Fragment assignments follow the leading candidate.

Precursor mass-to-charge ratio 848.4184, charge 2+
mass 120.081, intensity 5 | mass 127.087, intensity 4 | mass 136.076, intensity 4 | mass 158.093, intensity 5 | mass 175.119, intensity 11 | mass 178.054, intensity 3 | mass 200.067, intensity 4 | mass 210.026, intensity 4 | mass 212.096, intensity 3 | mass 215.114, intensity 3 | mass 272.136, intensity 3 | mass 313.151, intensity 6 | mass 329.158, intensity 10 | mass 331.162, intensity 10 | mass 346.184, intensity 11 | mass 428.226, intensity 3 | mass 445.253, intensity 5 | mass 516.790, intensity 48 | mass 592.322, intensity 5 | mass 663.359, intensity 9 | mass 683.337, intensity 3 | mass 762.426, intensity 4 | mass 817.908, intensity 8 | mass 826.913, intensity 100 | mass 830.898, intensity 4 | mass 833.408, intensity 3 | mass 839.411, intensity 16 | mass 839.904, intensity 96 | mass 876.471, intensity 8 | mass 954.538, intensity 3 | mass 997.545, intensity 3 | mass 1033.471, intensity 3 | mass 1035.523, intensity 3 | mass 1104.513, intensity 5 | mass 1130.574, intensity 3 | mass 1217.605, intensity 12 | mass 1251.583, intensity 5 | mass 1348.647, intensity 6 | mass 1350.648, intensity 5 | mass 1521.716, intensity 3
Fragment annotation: 175.119 -> y(1), 346.184 -> y(4), 445.253 -> y(5), 592.322 -> y(6), 663.359 -> y(7), 762.426 -> y(8), 876.471 -> y(9), 516.790 -> y(10)++, 683.337 -> y(13)++, 331.162 -> b(3), 1033.471 -> b(9), 1104.513 -> b(10), 1251.583 -> b(11), 1350.648 -> b(12), 1521.716 -> b(15), 158.093 -> y(1)-NH3, 215.114 -> y(2)-NH3, 272.136 -> y(3)-NH3, 329.158 -> y(4)-NH3, 428.226 -> y(5)-NH3, 1130.574 -> y(11)-NH3, 1217.605 -> y(12)-NH3, 1348.647 -> y(13)-NH3, 200.067 -> b(2)-H2O, 313.151 -> b(3)-H2O, 839.411 -> precursor-H2O++, 839.904 -> precursor-NH3++, 120.081 -> Imm-F
First choice: (carb)-SSLMSDRNVAFVGGGR (85%)
Modifications: carbamylation on the N-terminus
Formula: C69H114N24O24S
Share of listed intensity explained: 69%
Bond coverage: 9 of 15
Source protein: Pyrroline-5-carboxylate reductase (proC, A0A0S4KNC4)
Organism: Candidatus Nitrospira
Measured neutral mass: 1694.822 Da
Residues whose order the peaks leave open: S1-L3, M4-D6

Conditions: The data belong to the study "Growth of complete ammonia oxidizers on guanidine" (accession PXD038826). This one is from Candidatus Nitrospira inopinata. Proteolysis: trypsin. The instrument was Q Exactive HF, and the fragmentation method was HCD.